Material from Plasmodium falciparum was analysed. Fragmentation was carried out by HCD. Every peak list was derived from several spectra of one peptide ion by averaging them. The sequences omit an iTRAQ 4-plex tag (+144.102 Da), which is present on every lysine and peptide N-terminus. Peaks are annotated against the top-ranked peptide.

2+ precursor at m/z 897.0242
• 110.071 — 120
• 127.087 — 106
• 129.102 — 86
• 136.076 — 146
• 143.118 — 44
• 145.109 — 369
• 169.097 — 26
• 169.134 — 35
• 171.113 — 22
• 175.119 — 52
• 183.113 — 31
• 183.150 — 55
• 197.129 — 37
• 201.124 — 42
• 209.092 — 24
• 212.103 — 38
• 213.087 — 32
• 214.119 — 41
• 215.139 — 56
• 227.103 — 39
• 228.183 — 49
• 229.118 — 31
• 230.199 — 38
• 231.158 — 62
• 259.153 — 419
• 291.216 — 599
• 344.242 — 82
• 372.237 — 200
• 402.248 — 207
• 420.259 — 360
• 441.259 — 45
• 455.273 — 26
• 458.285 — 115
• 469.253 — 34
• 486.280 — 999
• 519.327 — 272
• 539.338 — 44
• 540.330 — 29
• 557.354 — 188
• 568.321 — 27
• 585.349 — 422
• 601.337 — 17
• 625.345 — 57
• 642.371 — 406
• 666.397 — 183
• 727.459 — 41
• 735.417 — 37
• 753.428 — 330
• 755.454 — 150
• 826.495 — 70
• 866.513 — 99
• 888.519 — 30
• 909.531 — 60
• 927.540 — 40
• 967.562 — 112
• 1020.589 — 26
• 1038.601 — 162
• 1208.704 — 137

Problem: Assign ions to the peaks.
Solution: 291.216 = y1 | 420.259 = y2 | 519.327 = y3 | 666.397 = y4 | 753.428 = y5 | 866.513 = y6 | 967.562 = y7 | 1038.601 = y8 | 1208.704 = y10 | 259.153 = b1 | 372.237 = b2 | 486.280 = b3 | 585.349 = b4 | 642.371 = b5 | 755.454 = b6 | 826.495 = b7 | 927.540 = b8 | 402.248 = y2-H2O | 735.417 = y5-H2O | 1020.589 = y8-H2O | 469.253 = b3-NH3 | 568.321 = b4-NH3 | 625.345 = b5-NH3 | 909.531 = b8-H2O | 231.158 = a1 | 344.242 = a2 | 458.285 = a3 | 557.354 = a4 | 727.459 = a6 | 888.519 = p-NH3++ | 143.118 = int. GI-CO | 171.113 = int. GI | 183.113 = int. IS-H2O | 197.129 = int. TI-H2O | 201.124 = int. IS | 214.119 = int. NV | 215.139 = int. TI | 229.118 = int. VE | 145.109 = tag ion

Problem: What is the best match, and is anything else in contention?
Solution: NINVGIATISFVEK
Confidence: high